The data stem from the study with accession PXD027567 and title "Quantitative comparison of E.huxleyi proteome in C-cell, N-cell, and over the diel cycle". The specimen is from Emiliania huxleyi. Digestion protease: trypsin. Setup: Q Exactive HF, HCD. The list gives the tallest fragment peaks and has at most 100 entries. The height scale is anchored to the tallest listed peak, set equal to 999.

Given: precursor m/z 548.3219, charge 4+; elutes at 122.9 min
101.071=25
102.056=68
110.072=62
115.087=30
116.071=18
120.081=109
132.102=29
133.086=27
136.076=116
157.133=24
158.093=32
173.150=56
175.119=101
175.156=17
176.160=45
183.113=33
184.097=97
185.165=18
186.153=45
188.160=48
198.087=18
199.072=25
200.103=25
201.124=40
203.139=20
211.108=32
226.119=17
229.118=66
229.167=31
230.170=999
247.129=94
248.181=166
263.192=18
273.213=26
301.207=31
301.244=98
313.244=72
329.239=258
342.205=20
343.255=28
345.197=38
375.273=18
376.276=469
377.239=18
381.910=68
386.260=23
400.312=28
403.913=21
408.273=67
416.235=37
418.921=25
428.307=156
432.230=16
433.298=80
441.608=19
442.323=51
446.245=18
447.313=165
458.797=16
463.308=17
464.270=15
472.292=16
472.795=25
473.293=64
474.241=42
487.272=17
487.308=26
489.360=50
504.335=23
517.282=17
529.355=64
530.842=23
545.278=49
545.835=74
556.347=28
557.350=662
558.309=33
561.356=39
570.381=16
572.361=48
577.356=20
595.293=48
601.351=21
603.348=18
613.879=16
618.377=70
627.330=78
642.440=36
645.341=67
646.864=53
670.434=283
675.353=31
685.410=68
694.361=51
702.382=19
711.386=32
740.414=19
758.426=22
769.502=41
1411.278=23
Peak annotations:
- immonium E, 102.056
- intact tag, 230.170
- a1, 301.244
- b1, 329.239
- VEI internal, 342.205
- y1, 376.276
- a2, 400.312
- b2, 428.307
- y2, 447.313
- a3, 529.355
- y6^2, 545.835
- b3, 557.350
- y3, 561.356
- y4-NH3, 601.351
- y7^2, 603.348
- y4, 618.377
- a4, 642.440
- DK[TMT6plex]DG internal, 645.341
- y8^2, 646.864
- b4, 670.434
- SDK[TMT6plex]D internal, 675.353
- y9-H2O^2, 702.382
- y9^2, 711.386
- b5, 769.502
Putative peptide: [TMT6plex]-VVEIVESDK[TMT6plex]DGNAK[TMT6plex]
Confidence in the match: 0.99
Theoretical neutral mass: 2189.2512 Da; Error: +3.3 ppm; Explained intensity: 56%; Bonds covered: 12 of 13; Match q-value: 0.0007